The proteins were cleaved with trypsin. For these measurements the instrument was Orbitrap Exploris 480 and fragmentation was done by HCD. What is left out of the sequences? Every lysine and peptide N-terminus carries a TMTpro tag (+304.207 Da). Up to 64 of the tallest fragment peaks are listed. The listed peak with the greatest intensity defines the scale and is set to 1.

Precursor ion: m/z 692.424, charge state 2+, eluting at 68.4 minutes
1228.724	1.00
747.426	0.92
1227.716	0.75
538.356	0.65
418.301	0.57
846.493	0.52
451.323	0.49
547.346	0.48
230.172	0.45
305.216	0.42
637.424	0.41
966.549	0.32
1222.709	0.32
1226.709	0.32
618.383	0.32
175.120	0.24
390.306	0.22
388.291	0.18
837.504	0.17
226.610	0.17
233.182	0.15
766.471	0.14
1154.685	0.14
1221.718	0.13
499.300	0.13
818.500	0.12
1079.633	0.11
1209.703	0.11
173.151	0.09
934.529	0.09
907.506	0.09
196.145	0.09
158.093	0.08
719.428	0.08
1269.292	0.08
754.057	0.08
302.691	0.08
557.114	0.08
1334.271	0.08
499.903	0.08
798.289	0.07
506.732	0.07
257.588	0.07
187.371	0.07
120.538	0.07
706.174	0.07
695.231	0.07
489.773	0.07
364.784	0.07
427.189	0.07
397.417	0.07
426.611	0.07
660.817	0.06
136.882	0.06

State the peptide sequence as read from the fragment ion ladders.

The precursor m/z of 692.424 at charge 2+ translates to a neutral mass of 1382.833 Da.

The y series is read from the C-terminus and starts from water plus a proton (19.018):
y1 451.323: +432.305 = K(+304.21)
y2 538.356: +87.033 = S
y3 637.424: +99.068 = V
y4 766.471: +129.047 = E
y5 837.504: +71.033 = A
y6 966.549: +129.045 = E
The whole peptide (MH+) lies 417.29 above the last y ion, matching L/I with the terminal +304.21

Start at 1.007 (a proton) and follow the b series from the N-terminus:
b1 418.301: +417.294 = L/I with the terminal +304.21
b2 547.346: +129.045 = E
b3 618.383: +71.037 = A
b4 747.426: +129.043 = E
b5 846.493: +99.067 = V
Delta (MH+ - H2O - last b): 519.34 = a gap (could be K(+304.21) + S, in either order)

For the matched peptide, LEAEVSK, the calculated mass is 1382.827 Da. Telling L from I takes more than these masses.

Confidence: confident
Annotated peaks:
747.426,b4
538.356,y2
418.301,b1
846.493,b5
451.323,y1
547.346,b2
305.216,intact tag
637.424,y3
966.549,y6
618.383,b3
390.306,a1
837.504,y5
766.471,y4
818.500,a5
719.428,a4